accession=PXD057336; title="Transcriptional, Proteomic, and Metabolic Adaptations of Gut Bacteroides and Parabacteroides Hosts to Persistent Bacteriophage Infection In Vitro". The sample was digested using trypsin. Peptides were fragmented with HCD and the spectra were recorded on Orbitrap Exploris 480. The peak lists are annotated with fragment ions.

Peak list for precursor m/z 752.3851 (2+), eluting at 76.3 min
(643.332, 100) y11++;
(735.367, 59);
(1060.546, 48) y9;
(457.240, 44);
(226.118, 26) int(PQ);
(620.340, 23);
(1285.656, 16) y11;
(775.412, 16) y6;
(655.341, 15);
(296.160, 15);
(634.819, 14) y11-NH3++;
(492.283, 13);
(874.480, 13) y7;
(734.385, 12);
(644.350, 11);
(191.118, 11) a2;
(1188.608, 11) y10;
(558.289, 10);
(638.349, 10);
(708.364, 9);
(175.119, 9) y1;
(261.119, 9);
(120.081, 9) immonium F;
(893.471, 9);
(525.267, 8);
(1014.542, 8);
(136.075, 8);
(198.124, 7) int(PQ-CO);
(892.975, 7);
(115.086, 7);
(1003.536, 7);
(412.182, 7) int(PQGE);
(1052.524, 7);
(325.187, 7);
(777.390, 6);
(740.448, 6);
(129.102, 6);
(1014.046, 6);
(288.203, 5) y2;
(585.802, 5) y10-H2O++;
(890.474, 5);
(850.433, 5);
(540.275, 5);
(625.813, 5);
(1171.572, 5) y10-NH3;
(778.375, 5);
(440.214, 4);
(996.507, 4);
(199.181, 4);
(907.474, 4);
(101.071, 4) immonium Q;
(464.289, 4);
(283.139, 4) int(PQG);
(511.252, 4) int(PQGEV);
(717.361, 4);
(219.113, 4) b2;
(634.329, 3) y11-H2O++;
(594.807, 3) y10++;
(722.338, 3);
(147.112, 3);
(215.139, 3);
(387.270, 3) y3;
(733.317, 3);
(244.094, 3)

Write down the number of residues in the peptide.
13 residues.

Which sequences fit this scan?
{"AFPQGEVMQEVIR": "firm, 99%"}

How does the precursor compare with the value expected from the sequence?
The calculated m/z equals 752.3849; accordingly, the error equals +0.3 ppm.